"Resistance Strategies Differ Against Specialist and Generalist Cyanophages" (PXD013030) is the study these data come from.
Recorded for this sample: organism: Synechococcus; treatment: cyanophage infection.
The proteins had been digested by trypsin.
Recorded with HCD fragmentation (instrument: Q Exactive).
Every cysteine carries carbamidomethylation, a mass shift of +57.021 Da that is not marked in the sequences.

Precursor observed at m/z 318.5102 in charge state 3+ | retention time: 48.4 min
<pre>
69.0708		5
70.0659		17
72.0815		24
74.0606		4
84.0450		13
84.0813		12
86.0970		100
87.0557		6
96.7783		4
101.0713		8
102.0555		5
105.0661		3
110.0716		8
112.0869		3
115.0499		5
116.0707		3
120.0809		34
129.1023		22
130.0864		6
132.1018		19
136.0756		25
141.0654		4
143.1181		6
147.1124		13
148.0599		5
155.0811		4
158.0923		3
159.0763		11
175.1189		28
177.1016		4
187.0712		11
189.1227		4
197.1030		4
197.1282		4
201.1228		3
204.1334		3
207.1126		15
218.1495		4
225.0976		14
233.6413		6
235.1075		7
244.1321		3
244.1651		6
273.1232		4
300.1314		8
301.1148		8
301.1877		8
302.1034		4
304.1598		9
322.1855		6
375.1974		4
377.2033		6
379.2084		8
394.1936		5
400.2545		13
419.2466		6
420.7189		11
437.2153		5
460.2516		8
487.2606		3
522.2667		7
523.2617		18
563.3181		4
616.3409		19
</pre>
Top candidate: ISHGVGVER (0.99)
Modified residues: none | Precursor error: -0.3 ppm | Share of listed intensity explained: 37% | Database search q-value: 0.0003 | Neutral mass: 952.509 Da | Order not fixed by the main ion series: G4-V5, G6-V7
Fragment assignments: y1 (175.1189), y2 (304.1598), y4 (460.2516), y6 (616.3409), y7^2 (377.2033), y8^2 (420.7189), b2 (201.1228), y1-NH3 (158.0923), imm. V (72.0815), imm. E-H2O (84.0450), imm. L/I (86.0970), imm. E (102.0555), imm. H (110.0716), imm. R-NH3 (112.0869)